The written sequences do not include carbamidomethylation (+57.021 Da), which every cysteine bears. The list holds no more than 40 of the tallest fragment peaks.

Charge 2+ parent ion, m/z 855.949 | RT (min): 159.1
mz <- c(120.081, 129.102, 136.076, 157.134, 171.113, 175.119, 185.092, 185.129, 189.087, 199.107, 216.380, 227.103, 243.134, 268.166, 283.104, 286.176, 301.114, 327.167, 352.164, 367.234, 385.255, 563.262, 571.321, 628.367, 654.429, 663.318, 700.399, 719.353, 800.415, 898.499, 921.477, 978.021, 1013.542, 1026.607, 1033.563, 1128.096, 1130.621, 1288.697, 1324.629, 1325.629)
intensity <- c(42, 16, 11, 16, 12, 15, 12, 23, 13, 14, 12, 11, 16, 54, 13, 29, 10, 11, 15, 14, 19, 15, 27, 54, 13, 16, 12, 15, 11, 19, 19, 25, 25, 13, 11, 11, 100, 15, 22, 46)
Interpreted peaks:
m/z 175.119: y1
m/z 700.399: y6
m/z 1033.563: y9
m/z 1130.621: y10
m/z 1288.697: y12
m/z 352.164: b3
m/z 1324.629: b13
m/z 563.262: b6-H2O
m/z 327.167: int AGTP
m/z 120.081: imm(F)
m/z 136.076: imm(Y)
Top candidate: FGFAGTPGYLSPEVLR (probable)
Modified residues: none
Molecular formula: C81H119N19O22
Calculated mass: 1709.8777 Da
Matched intensity: 32%
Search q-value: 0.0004
Precursor neutral mass: 1709.883 Da
Order not fixed by the main ion series: F1-F3, G5-T6, G8-L10, S11-E13, V14-L15

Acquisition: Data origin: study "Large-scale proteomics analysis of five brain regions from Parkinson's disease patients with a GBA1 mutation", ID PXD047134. Taxon: Homo sapiens. Conditions of this sample: material: brain tissue; clinical group: idiopathic Parkinson's disease. Digestion: trypsin. MS/MS on Q Exactive HF, fragmentation by HCD.